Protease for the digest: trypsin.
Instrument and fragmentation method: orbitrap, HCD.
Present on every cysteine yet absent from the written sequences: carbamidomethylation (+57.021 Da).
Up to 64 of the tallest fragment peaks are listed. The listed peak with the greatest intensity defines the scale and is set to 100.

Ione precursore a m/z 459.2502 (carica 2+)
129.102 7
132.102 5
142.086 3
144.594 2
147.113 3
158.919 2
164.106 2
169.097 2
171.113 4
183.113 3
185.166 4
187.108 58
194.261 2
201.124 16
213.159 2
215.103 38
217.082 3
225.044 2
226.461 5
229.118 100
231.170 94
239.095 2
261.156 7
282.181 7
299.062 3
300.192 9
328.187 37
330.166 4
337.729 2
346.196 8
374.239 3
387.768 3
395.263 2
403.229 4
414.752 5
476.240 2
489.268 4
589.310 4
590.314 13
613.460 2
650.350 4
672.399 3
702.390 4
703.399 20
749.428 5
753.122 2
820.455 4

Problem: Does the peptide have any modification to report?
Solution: No.

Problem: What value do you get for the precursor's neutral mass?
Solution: Neutral mass: 916.486 Da; formula: (m/z − 1.00728) × 2.

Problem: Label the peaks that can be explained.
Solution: 147.113 y(1); 261.156 y(2); 374.239 y(3); 489.268 y(4); 590.314 y(5); 703.399 y(6); 215.103 b(2); 328.187 b(3); 129.102 y(1)-H2O; 187.108 a(2); 300.192 a(3); 330.166 internal LTD

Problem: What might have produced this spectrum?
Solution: DVLTDLNK
Confidence: 0.99